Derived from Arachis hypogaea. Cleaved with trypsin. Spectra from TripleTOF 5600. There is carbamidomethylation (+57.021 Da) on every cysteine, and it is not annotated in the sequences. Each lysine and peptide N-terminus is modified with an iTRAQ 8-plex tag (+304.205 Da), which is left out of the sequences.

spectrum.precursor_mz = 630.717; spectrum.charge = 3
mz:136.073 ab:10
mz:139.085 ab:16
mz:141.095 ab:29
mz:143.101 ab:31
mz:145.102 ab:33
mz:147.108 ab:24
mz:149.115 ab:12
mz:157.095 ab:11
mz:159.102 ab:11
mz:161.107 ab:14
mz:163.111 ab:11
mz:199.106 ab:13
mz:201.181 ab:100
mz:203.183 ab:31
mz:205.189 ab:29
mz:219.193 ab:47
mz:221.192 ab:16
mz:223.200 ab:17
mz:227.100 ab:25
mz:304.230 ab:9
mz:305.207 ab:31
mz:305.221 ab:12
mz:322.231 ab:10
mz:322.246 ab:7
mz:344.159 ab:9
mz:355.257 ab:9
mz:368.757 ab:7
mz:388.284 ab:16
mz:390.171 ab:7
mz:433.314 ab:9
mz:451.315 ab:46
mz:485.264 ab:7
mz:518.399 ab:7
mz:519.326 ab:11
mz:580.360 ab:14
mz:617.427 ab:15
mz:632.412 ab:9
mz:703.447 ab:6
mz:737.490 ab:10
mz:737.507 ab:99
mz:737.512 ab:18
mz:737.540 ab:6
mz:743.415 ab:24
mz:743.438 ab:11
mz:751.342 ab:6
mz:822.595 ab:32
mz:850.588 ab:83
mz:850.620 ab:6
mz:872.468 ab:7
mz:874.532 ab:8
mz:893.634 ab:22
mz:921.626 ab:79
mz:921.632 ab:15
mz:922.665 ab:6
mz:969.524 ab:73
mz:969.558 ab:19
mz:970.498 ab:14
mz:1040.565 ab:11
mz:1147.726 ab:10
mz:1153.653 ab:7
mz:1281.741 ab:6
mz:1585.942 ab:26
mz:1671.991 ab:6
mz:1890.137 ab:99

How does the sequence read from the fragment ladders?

Taking the precursor at m/z 630.717 with its charge of 3+, we get a neutral mass of 1889.129 Da.

y ions: C-terminus first, starting mass water plus a proton (19.018):
y1 451.315: +432.297 = K(+304.21)
y2 580.360: +129.045 = E
y3 743.415: +163.055 = Y
y4 872.468: +129.053 = E
y5 969.524: +97.056 = P
y6 1040.565: +71.041 = A
y7 1153.653: +113.088 = L/I
MH+ minus the last y ion: 736.48 = K(+304.21) with the terminal +304.21

b-ion series, N-terminus onward, starting at 1.007 (a proton):
b1 737.512: +736.505 = K(+304.21) with the terminal +304.21
b2 850.588: +113.076 = L/I
b3 921.632: +71.044 = A
b5 1147.726: +226.094 = maybe E + P; order not shown
Delta mass, final b ion to full peptide (MH+ minus water): 724.40 = an open gap

The matching peptide is KLAPEYEK; 1889.139 Da is its calculated mass. The ladders do not distinguish L from I.

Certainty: 0.99
Ion assignments:
  451.315 y(1)
  580.360 y(2)
  743.415 y(3)
  872.468 y(4)
  969.524 y(5)
  485.264 y(5)(2+)
  1040.565 y(6)
  1153.653 y(7)
  737.512 b(1)
  850.588 b(2)
  921.632 b(3)
  1147.726 b(5)
  822.595 a(2)
  893.634 a(3)
  1890.137 p